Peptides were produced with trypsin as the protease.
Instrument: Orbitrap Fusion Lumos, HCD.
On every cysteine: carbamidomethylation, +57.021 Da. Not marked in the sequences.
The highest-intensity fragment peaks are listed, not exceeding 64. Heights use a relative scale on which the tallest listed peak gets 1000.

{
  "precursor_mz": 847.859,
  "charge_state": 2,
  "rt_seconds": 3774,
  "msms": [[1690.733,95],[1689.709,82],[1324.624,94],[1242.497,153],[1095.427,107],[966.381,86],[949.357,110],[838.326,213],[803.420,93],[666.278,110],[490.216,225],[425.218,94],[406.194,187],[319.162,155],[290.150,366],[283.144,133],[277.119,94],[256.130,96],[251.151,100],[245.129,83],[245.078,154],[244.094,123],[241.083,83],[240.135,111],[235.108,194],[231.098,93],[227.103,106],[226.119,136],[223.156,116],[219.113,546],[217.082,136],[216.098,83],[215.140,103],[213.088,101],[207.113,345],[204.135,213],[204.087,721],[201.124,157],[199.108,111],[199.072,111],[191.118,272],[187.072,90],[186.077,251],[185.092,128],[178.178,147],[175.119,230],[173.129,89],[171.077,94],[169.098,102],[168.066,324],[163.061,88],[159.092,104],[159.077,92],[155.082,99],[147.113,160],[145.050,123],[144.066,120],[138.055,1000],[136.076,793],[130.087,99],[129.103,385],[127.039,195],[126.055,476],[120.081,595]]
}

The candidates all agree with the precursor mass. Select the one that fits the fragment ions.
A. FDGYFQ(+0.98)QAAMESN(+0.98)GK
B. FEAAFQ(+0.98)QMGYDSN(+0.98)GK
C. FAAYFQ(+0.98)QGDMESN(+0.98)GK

Option C, FAAYFQ(+0.98)QGDMESN(+0.98)GK. Ion types: b and y; matched: 5 for A, 5 for B and 11 for C.

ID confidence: probable
Peak identities:
y1 +K	147.113
y2 +G	204.135
y3 +N(+0.98)	319.162
y4 +S	406.194
y6 +ME	666.278
y8 +GD	838.326
y9 +Q	966.381
y10 +Q(+0.98)	1095.427
y11 +F	1242.497
b2 +FA	219.113
b3 +A	290.150
y1-H2O	129.103
y1-NH3	130.087
y9-NH3	949.357
a2	191.118
imm F	120.081
imm Y	136.076